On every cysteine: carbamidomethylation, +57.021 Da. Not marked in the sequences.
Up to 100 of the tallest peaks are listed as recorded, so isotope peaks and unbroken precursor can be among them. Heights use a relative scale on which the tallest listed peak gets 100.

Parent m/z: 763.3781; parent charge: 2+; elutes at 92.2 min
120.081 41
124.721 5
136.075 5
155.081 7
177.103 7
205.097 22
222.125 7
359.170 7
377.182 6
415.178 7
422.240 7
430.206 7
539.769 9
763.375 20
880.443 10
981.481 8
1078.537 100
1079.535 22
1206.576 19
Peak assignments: y4 = 422.240; y8 = 880.443; y9 +T = 981.481; y10 +P = 1078.537; y10(2+) = 539.769; y12 +GA = 1206.576; b4 = 377.182; b2-H2O = 155.081; b4-H2O = 359.170; b5-H2O = 430.206; prec(2+) = 763.375; FG-CO internal = 177.103; FG internal = 205.097; PTTD internal = 415.178; F immonium = 120.081; y10+i = 1079.535
ID: ATFGAPTTDELGFAK, probable, 90%
Theoretical neutral mass: 1524.7460 Da | Intensity explained: 95% | Protein match: CCT-theta (CHLRE_03g168450v5, A8IF08) | Protein positions: 335-349 | Precursor neutral mass: 1524.742 Da

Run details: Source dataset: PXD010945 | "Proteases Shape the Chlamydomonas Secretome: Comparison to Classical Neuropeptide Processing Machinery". Species sampled: Chlamydomonas reinhardtii. Soluble mating secretome separated by SDS-PAGE, gel slices in-gel digested with trypsin; nanoUPLC C18 reversed-phase, 3-35% acetonitrile gradient, Orbitrap Fusion DDA; Mascot search. Experimental condition: material: soluble secretome of mating gametes; extract: SDS-PAGE gel slice, tryptic digest. Peptides were produced with trypsin as the protease. For these measurements the instrument was Orbitrap Fusion.